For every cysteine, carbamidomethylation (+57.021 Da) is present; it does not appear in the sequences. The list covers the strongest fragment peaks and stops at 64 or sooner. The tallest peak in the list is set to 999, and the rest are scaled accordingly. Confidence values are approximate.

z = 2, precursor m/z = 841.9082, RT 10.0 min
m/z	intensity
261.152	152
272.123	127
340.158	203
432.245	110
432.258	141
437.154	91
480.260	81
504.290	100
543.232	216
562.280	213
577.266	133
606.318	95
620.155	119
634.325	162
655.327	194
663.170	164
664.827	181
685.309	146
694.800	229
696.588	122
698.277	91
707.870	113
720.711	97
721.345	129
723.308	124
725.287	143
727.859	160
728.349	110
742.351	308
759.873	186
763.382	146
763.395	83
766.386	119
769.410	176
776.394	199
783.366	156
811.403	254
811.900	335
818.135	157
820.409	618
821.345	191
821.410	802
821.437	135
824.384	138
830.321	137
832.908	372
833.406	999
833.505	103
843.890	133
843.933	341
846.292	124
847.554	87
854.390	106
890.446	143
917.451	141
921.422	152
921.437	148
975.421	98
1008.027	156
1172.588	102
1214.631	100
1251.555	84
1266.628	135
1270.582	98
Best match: EVQDAHIQQMAK[Carbamyl]NK, tentative; or EVQDAHIQQMAKNK[Carbamyl], tentative
The fragments leave the site open.
Ions assigned, taking the likeliest candidate:
parent-NH3^2: 833.406
parent-H2O^2: 832.908
b_5: 543.232
y_9-NH3^2: 562.280
y_11-NH3^2: 655.327
b_13-H2O^2: 759.873
y_5: 634.325
y_12^2: 727.859
y_2: 261.152
b_8: 921.437
y_7: 890.446
y_3: 432.258
y_10^2: 606.318
b_11: 1251.555

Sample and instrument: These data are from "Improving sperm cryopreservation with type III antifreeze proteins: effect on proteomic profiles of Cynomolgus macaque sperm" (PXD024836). Sample details: organism: Macaca fascicularis; material: sperm. Digestion: trypsin. The instrument used was timsTOF Pro.